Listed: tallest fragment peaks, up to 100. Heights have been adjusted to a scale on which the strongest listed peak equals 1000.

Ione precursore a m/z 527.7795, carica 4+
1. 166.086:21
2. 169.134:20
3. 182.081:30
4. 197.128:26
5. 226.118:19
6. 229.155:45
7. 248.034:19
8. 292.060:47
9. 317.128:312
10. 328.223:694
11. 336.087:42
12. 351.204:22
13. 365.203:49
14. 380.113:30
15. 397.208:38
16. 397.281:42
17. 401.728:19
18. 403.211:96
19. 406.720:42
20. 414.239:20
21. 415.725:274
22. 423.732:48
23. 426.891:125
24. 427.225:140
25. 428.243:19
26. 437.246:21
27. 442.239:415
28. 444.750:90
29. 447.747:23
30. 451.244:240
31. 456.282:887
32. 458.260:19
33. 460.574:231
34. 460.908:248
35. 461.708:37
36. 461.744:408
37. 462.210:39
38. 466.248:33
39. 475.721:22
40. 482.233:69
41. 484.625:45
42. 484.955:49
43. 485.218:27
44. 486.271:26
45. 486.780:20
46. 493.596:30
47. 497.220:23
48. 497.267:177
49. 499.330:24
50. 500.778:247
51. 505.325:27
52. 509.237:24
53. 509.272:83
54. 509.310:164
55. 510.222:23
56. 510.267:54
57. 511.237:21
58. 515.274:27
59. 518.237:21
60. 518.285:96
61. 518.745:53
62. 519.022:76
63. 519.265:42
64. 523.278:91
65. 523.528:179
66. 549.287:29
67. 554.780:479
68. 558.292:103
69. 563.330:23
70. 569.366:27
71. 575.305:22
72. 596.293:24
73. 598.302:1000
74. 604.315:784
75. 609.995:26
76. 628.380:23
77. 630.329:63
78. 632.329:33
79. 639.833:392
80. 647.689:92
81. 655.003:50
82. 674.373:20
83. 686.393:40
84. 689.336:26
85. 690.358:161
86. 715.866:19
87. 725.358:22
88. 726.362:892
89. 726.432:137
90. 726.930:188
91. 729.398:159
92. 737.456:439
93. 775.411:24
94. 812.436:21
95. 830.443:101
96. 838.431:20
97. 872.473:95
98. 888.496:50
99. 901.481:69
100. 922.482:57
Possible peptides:
#1 KC[Carbamidomethyl]LLDVTAVDFPERAARF	highly likely
Modified residues: carbamidomethylation on C2
Calculated mass: 2107.0884 Da
Precursor mass error: +0.2 ppm
Matched intensity: 41%
Cleavages seen: 8 of 17
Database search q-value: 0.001
Taxon: Chlamydomonas reinhardtii
Peaks accounted for:
ion	m/z
y1	166.086
b6^2+	365.203
y10^3+	403.211
b7-H2O^2+	406.720
b7^2+	415.725
y7^2+	423.732
y11^3+	426.891
y11^3+ isotope	427.225
b8-H2O^2+	442.239
b8^2+	451.244
y12^3+	460.574
y12^3+ isotope	460.908
y13^3+	493.596
y8^2+	497.267
b9^2+	500.778
parent-H2O^4+	523.278
parent-NH3^4+	523.528
b10-H2O^2+	549.287
y9^2+	554.780
b10^2+	558.292
y10^2+	604.315
b5	630.329
y11^2+	639.833
y12^2+	690.358
b6	729.398
b7-H2O	812.436
b7	830.443
b8	901.481

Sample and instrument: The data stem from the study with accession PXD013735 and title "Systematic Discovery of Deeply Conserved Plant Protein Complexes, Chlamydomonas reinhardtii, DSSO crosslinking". The sample under study is from Chlamydomonas reinhardtii. Conditions of this sample: run type: fraction series; strain: UTEX 90; material: whole-cell native extract; treatment: DSSO crosslinking (0.5 mM, 1 hour); extract: size exclusion chromatography fraction of native extract; fraction: SEC fraction 14. Cleavage enzyme: chymotrypsin. Run on Orbitrap Fusion Lumos, fragmented with CID.